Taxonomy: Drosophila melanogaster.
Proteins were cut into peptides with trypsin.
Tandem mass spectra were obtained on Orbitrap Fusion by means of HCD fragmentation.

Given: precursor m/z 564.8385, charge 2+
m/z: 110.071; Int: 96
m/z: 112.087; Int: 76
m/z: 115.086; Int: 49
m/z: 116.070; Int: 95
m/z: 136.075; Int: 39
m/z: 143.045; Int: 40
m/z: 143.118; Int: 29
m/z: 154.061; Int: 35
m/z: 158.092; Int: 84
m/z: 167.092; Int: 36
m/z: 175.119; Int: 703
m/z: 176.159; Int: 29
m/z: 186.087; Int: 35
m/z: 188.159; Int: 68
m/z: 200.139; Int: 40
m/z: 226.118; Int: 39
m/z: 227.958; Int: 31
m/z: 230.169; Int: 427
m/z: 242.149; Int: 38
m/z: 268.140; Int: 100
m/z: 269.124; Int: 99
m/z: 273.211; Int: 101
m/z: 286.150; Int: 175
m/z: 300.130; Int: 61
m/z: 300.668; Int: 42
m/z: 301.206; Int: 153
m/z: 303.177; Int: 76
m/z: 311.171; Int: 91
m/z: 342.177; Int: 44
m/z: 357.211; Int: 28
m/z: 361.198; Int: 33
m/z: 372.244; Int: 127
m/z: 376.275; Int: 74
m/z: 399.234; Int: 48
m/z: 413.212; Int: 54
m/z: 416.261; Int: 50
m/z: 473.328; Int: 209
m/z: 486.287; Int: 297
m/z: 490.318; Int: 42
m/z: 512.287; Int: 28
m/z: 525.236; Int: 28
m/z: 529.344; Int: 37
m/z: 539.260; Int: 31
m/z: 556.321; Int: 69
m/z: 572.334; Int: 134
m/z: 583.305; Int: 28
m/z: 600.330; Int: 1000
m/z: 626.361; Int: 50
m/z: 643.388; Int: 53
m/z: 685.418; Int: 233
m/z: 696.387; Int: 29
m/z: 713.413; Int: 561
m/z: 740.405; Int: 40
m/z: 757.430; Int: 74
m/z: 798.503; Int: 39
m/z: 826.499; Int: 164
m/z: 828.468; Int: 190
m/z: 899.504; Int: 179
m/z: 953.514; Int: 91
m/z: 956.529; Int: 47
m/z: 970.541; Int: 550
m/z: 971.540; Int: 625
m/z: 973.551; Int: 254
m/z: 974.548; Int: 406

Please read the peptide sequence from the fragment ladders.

The precursor is at m/z 564.8385, its charge is 2+, and its neutral mass is 1127.662 Da.

y-ion ladder, read starting at the C-terminus, from H2O plus a proton (19.018):
y1 175.119: +156.101 = R
y2 303.177: +128.058 = Q
y3 416.261: +113.084 = L/I
y4 529.344: +113.083 = L/I
y5 643.388: +114.044 = N
y6 757.430: +114.042 = N
y7 828.468: +71.038 = A
The whole peptide (MH+) lies 300.20 above the last y ion, matching A with the terminal +229.16

b series (read from the N-terminus; start 1.007, a proton):
b1 301.206: +300.199 = A with the terminal +229.16
b2 372.244: +71.038 = A
b3 486.287: +114.043 = N
b4 600.330: +114.043 = N
b5 713.413: +113.083 = L/I
b6 826.499: +113.086 = L/I
The gap from the last b ion to the whole peptide (MH+, less water) is 284.16, which corresponds to a gap that may be Q + R (this step gives no order)

Peptide: [+229.1629]-AANNLIQR | calculated mass: 1127.661 Da. These steps cannot tell L from I.

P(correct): 0.99
Peaks accounted for:
- 112.087: R-NH3 immonium
- 158.092: y1-NH3
- 175.119: y1
- 186.087: internal-AN
- 230.169: tag ion
- 242.149: internal-IQ
- 273.211: a1
- 286.150: y2-NH3
- 300.130: internal-ANN
- 301.206: b1
- 303.177: y2
- 342.177: internal-NNL
- 372.244: b2
- 399.234: y3-NH3
- 413.212: internal-ANNL
- 416.261: y3
- 486.287: b3
- 529.344: y4
- 556.321: parent-NH3 2+
- 572.334: a4
- 583.305: b4-NH3
- 600.330: b4
- 626.361: y5-NH3
- 643.388: y5
- 685.418: a5
- 696.387: b5-NH3
- 713.413: b5
- 740.405: y6-NH3
- 757.430: y6
- 798.503: a6
- 826.499: b6
- 828.468: y7